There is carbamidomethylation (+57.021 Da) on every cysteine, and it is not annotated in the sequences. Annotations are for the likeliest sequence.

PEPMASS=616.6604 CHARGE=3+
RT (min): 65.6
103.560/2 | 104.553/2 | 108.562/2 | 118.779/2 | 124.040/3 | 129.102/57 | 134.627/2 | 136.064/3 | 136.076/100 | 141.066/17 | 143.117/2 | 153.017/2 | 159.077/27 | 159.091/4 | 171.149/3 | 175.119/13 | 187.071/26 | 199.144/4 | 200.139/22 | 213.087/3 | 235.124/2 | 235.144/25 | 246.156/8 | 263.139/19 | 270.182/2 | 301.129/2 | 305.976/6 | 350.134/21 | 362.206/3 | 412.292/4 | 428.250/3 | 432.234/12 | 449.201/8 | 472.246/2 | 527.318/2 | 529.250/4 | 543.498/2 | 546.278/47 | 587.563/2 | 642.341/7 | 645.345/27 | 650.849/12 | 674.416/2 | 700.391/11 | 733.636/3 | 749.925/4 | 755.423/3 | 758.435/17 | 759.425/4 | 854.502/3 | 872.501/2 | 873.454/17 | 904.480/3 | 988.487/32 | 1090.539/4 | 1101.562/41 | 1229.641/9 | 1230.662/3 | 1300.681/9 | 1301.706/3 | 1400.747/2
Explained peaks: y1 +R = 175.119 | y2 +A = 246.156 | y3 +W = 432.234 | y4 +N = 546.278 | y5 +V = 645.345 | y6 +L = 758.435 | y7 +D = 873.454 | y8 +D = 988.487 | y9 +L = 1101.562 | y10 +K = 1229.641 | y11 +A = 1300.681 | y11++ = 650.849 | y12++ +V = 700.391 | y13++ +V = 749.925 | b2 +GE = 187.071 | b3 +Y = 350.134 | b4 +V = 449.201 | b10 = 1090.539 | y4-NH3 = 529.250 | y11-NH3++ = 642.341 | a2 = 159.077 | VV-CO internal = 171.149 | VV internal = 199.144 | AK internal = 200.139 | YV-CO internal = 235.144 | YV internal = 263.139 | VVA internal = 270.182 | NW internal = 301.129 | YVV internal = 362.206 | VAKL internal = 412.292 | AKLD internal = 428.250 | imm(Y) = 136.076 | imm(W) = 159.091
Call: GEYVVAKLDDLVNWAR
Match probability: 0.99
Runners-up: none
Formula: C84H130N22O25 | Monoisotopic mass: 1846.9577 Da | Source protein: NADH dehydrogenase [ubiquinone] iron-sulfur protein 7, mitochondrial (NDUFS7, O75251) | Position in protein: 60-75 | Residues whose order the peaks leave open: G1-E2

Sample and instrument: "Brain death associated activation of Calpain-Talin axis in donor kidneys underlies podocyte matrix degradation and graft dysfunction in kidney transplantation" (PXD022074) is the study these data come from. Derived from Homo sapiens. Sample conditions: run type: fraction series; material: kidney cortex biopsy, pooled; fraction: gel slice 21. Cleaved with trypsin. What were the spectra measured on? Q Exactive HF.